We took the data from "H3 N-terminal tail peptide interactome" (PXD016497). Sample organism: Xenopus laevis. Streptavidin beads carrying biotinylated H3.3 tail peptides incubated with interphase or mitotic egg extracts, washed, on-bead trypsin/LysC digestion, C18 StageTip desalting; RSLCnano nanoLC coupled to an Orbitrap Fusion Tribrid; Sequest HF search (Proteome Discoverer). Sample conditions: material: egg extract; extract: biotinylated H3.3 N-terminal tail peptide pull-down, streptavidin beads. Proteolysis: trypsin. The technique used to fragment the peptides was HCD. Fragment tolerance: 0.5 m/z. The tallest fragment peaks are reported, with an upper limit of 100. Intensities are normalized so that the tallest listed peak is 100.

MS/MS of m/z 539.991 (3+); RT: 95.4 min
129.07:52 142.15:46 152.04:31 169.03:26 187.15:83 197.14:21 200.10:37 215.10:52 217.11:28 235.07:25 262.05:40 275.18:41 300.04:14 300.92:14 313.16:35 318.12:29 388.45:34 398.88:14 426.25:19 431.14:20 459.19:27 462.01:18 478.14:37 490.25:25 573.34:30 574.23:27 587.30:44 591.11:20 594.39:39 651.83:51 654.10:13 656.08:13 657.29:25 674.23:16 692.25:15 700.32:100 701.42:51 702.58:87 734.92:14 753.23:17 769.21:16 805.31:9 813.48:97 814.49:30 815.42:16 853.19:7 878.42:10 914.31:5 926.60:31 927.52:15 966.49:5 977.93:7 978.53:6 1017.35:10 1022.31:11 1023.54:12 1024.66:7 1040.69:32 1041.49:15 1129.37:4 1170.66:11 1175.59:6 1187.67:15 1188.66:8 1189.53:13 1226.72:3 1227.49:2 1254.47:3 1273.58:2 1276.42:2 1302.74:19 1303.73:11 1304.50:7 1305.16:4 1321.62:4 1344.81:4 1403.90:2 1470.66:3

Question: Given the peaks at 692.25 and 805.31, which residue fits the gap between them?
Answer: The residue mass of leucine or isoleucine (L/I) is 113.08, which matches the gap of 113.06.

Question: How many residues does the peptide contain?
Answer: Length: 14 residues.

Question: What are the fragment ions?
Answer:
275.18  y2 +KK
388.45  y3 +L
459.19  y4 +A
587.30  y5 +Q
700.32  y6 +L
813.48  y7 +I
926.60  y8 +I
1040.69  y9 +N
1187.67  y10 +F
594.39  y10^2+
1302.74  y11 +D
651.83  y11^2+
1403.90  y12 +T
702.58  y12^2+
753.23  y13^2+ +T
215.10  b2 +LT
431.14  b4 +TD
692.25  b6 +FN
805.31  b7 +I
129.07  y1-H2O
1170.66  y10-NH3
197.14  b2-H2O
674.23  b6-H2O
187.15  a2
701.42  y6 isotope
814.49  y7 isotope
927.52  y8 isotope
1188.66  y10 isotope
1303.73  y11 isotope

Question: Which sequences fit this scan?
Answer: LTTDFNIILQALKK, firm

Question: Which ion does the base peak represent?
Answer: The peak at m/z 700.32 is assigned to y6, which represents the last 6 residues (LQALKK), charge 1+.

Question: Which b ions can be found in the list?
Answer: b2, b4, b6 and b7.

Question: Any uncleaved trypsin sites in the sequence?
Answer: 1, namely after K13.

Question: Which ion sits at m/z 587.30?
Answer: The peak at m/z 587.30 is assigned to y5, which represents the last 5 residues (QALKK), charge 1+.